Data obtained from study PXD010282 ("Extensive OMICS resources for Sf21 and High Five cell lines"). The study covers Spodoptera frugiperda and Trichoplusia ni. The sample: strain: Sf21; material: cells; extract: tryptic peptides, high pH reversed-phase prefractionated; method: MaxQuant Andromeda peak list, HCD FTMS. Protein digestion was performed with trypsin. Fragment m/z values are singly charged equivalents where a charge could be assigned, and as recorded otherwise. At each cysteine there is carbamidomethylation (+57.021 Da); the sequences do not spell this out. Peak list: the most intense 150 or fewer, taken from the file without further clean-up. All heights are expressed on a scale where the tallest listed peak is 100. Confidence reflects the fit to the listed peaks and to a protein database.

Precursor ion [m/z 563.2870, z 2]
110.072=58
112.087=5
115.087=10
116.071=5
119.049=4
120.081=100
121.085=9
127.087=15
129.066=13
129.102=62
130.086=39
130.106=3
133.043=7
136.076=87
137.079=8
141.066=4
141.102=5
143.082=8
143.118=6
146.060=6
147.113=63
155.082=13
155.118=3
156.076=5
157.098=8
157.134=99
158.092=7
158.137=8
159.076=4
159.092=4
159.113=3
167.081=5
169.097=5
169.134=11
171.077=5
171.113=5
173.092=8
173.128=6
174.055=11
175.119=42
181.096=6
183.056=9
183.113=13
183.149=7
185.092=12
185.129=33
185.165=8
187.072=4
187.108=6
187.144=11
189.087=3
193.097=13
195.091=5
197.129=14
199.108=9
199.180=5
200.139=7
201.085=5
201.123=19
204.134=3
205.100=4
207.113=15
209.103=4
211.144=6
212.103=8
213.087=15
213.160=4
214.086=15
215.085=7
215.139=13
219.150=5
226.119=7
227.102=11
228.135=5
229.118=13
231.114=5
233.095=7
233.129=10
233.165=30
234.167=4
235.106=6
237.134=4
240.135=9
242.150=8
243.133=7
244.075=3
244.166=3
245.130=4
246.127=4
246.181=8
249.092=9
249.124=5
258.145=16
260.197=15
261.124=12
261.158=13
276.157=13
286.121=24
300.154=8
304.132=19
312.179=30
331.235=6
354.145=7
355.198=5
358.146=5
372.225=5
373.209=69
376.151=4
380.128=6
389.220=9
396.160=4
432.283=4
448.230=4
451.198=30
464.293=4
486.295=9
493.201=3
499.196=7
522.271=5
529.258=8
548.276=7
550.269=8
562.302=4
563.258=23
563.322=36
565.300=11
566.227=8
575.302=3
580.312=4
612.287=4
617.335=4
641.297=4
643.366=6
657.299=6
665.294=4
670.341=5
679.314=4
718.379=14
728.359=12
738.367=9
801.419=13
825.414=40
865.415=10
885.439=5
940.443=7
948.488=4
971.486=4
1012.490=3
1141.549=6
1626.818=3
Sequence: IFM[Oxidation]TMLPEK
Probability: 98%
Chemical formula: C51H84N10O14S2
Calculated monoisotopic mass: 1124.5610 Da
Error: -1.4 ppm
Intensity explained: 27%
Residues the ladder does not order: none
Peak assignments:
- 120.081: imm(F)
- 121.085: imm(F) isotope
- 129.102: y1-H2O
- 130.086: y1-NH3
- 130.106: y1-H2O isotope
- 147.113: y1
- 233.165: a2
- 234.167: a2 isotope
- 258.145: y2-H2O
- 261.158: b2
- 276.157: y2
- 355.198: y3-H2O
- 373.209: y3
- 396.160: internal FM[Oxidation]T
- 486.295: y4
- 617.335: y5
- 718.379: y6
- 801.419: y7-CH4SO
- 865.415: y7
- 948.488: y8-CH4SO
- 1012.490: y8